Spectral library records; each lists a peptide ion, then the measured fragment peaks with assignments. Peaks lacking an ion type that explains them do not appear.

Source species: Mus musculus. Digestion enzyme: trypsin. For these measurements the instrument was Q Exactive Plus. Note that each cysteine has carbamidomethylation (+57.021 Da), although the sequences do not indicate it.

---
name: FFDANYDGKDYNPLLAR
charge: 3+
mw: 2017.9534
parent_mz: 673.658
mz: [267.149, 569.376, 961.510, 846.484, 1146.628, 1261.653, 683.419, 410.170, 359.240, 175.119, 250.119, 295.143, 862.915, 246.156, 301.114, 263.101, 631.331, 769.886, 187.071, 805.400, 1089.609, 278.114, 186.123, 472.326, 573.817, 712.861, 1424.705, 159.076, 393.141, 936.449]
y: [100, 92, 57, 38, 33, 30, 30, 26, 22, 19, 18, 18, 17, 15, 13, 11, 11, 11, 11, 11, 11, 10, 10, 10, 9, 8, 8, 7, 6, 6]
ann: ["a2+", "y5+", "y8+", "y7+", "y10+", "y11+", "y6+", "b3+", "y3+", "y1+", "int(NY-CO)", "b2+", "y15++", "y2+", "int(DAN)", "int(FD)", "y11++", "y13++", "int(DA)", "y14++", "y9+", "int(NY)", "int(GK)", "y4+", "y10++", "y12++", "y12+", "int(DA-CO)", "int(NYD)", "y16++"]
P(correct): 99%